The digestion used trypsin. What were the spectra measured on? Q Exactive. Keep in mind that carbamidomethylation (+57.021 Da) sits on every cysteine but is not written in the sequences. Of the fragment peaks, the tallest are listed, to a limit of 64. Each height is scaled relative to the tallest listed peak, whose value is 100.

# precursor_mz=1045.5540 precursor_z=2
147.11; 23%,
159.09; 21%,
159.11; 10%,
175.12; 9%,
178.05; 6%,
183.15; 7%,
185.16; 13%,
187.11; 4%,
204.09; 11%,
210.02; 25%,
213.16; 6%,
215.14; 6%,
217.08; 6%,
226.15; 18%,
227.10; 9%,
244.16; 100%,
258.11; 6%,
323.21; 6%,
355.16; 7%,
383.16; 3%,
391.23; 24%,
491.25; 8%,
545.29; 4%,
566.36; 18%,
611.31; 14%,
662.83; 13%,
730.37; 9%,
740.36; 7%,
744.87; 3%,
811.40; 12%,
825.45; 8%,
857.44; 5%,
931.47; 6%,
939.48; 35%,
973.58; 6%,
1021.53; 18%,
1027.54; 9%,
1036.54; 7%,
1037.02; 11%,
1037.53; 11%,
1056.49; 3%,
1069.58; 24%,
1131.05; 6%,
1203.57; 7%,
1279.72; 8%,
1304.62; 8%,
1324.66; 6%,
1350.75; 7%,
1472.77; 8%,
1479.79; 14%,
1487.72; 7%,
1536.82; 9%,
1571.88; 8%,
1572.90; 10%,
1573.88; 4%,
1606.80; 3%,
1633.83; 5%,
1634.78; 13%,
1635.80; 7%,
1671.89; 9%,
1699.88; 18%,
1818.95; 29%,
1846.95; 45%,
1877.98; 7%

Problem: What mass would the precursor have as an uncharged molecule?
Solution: A neutral mass of 2089.093 Da follows from (m/z − 1.00728) × 2.

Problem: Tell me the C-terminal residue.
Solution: Lysine, symbol K.

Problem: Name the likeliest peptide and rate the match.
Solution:
  VLPFNNLRDPIAEGYFPK [0.99]

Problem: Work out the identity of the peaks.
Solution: 147.11 -> y1 | 185.16 -> a2 | 213.16 -> b2 | 226.15 -> y2-H2O | 244.16 -> y2 | 258.11 -> int(AEG) | 391.23 -> y3 | 611.31 -> y5 | 740.36 -> y6 | 811.40 -> y7 | 939.48 -> y16^2+ | 1021.53 -> y9 | 1069.58 -> b9 | 1279.72 -> b11 | 1350.75 -> b12 | 1479.79 -> b13 | 1536.82 -> b14 | 1633.83 -> y14 | 1671.89 -> a15 | 1699.88 -> b15 | 1818.95 -> a16 | 1846.95 -> b16